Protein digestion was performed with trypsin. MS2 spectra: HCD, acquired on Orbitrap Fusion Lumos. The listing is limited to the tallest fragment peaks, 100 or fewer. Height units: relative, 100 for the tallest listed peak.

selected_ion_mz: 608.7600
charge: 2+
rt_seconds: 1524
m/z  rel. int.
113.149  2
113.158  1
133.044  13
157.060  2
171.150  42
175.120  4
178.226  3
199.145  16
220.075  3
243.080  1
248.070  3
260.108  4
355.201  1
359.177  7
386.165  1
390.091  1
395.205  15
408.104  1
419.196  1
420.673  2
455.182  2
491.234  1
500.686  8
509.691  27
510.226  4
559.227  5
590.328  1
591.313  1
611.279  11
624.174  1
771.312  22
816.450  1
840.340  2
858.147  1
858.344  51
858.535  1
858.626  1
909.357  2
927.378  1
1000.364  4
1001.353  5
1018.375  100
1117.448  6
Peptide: VVC[Carbamidomethyl]SC[Carbamidomethyl]TDGYR - 0.99
Molecular formula: C48H77N15O18S2
Bonds covered: 8 of 9
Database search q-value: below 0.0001
Stretches of unproven order: G8-Y9
Fragment ions:
  133.044 C(cam) immonium
  171.150 a2
  175.120 y1
  199.145 b2
  220.075 internal C[Carbamidomethyl]S-CO
  248.070 internal C[Carbamidomethyl]S
  260.108 internal VC[Carbamidomethyl]
  359.177 b3
  390.091 internal C[Carbamidomethyl]SC[Carbamidomethyl]-H2O
  395.205 y3
  408.104 internal C[Carbamidomethyl]SC[Carbamidomethyl]
  420.673 y7-H2O(2+)
  500.686 y8-H2O(2+)
  509.691 y8(2+)
  510.226 y4
  559.227 y9(2+)
  611.279 y5
  771.312 y6
  840.340 y7-H2O
  858.344 y7
  1000.364 y8-H2O
  1001.353 y8-NH3
  1018.375 y8
  1117.448 y9